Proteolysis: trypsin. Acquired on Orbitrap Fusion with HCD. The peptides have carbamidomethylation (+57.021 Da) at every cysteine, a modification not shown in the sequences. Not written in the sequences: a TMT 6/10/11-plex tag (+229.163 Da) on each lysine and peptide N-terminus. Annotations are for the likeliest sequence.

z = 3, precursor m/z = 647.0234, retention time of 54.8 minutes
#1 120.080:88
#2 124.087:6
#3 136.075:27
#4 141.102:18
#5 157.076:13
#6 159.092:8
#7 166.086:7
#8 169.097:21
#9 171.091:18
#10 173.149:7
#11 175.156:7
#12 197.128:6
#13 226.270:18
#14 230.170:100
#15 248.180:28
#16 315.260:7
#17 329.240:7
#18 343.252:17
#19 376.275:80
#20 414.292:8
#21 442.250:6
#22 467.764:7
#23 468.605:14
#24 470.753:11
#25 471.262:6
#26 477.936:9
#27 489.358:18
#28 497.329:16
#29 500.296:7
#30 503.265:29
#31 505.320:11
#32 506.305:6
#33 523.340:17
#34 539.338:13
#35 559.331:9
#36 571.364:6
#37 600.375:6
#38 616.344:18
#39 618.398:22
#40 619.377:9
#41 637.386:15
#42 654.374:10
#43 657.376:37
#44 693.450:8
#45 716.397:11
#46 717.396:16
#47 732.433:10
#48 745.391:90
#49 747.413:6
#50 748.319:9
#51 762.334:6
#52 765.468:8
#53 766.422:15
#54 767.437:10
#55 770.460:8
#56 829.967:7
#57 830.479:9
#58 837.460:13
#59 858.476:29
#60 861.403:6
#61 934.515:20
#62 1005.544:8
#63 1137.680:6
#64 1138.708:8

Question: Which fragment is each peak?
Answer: 230.170 = whole tag, 745.391 = b5+, 120.080 = imm(F), 376.275 = y1+, 503.265 = b3+, 858.476 = b6+, 934.515 = y6+, 616.344 = b4+, 523.340 = y2+, 717.396 = a5+, 637.386 = y3+, 766.422 = y4+, 837.460 = y5+, 619.377 = y3-H2O+, 830.479 = a6+, 1005.544 = b7+, 467.764 = y6++

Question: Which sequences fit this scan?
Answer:
* SADLEIFPAENFK | 99%

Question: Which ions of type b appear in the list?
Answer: b3, b4, b5, b6 and b7.

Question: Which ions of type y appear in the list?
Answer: y1, y2, y3, y4, y5 and y6.

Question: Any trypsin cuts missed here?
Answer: Count: 0.